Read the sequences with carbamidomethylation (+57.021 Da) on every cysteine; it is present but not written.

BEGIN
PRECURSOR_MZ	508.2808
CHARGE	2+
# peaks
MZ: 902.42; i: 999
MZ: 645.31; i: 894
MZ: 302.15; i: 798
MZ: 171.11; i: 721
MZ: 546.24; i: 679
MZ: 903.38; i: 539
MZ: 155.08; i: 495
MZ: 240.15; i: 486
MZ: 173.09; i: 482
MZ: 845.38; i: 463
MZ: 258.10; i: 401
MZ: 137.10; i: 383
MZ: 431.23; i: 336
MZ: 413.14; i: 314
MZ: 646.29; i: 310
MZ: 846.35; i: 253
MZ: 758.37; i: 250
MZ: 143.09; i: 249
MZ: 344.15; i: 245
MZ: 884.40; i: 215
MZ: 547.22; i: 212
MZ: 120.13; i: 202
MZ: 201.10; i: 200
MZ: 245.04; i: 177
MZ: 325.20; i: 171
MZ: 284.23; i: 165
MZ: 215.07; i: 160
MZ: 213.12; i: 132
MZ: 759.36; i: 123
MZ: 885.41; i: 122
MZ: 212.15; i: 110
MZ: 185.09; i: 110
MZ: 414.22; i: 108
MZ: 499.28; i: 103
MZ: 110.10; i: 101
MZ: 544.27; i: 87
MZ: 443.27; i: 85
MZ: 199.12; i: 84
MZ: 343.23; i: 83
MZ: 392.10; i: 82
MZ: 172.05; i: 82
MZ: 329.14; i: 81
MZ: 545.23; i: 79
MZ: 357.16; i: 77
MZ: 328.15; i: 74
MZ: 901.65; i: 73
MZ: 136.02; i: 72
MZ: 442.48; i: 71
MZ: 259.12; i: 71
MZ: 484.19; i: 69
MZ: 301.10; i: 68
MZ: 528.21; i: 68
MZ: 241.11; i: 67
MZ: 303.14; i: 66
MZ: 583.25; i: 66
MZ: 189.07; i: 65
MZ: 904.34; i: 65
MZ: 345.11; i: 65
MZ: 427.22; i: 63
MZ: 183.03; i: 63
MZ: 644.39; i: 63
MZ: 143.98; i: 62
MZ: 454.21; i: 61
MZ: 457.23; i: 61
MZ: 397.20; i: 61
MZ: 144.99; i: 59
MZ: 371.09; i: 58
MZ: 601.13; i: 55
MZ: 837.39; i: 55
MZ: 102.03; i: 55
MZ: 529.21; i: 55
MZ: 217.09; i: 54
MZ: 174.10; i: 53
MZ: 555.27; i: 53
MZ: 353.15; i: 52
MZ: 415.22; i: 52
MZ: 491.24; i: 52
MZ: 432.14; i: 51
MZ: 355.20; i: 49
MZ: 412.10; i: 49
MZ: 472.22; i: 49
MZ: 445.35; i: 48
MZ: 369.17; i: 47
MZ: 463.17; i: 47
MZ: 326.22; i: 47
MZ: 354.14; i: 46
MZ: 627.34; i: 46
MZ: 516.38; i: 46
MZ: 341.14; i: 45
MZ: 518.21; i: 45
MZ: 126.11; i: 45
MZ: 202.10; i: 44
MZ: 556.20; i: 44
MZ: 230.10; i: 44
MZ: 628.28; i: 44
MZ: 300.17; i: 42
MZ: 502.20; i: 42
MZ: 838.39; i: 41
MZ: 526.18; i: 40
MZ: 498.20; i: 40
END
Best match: LGSLVDEFK[Label:13C(6)15N(2)] (confidence 99%)
PTMs: a heavy SILAC label on K9
Theoretical neutral mass: 1014.5477 Da
Intensity explained: 65%
Taxon: Homo sapiens
Precursor neutral mass: 1014.547 Da
Stretches of unproven order: none
Fragment assignments: 120.13 imm F, 137.10 y1-18, 143.09 a2, 155.08 y1, 171.11 b2, 230.10 a3, 240.15 b3-18, 258.10 b3, 284.23 y2-18, 302.15 y2, 343.23 a4, 353.15 b4-18, 413.14 y3-18, 414.22 y3-18 isotope, 431.23 y3, 432.14 y3 isotope, 499.28 prec-18^2+, 528.21 y4-18, 546.24 y4, 547.22 y4 isotope, 627.34 y5-18, 645.31 y5, 646.29 y5 isotope, 758.37 y6, 759.36 y6 isotope, 845.38 y7, 846.35 y7 isotope, 884.40 y8-18, 902.42 y8, 903.38 y8 isotope

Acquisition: The sample analysed here came from Homo sapiens. Hsp90β immunopurified, SDS-PAGE, trypsin/LysC digestion, SILAC heavy reference mixed 1:1; or miST digestion with TiO2 phosphopeptide enrichment. Orbitrap Fusion, nanoLC C18, PRM or DDA. The measurements were made on Orbitrap Fusion. Fragment m/z values are accurate only to about 0.5.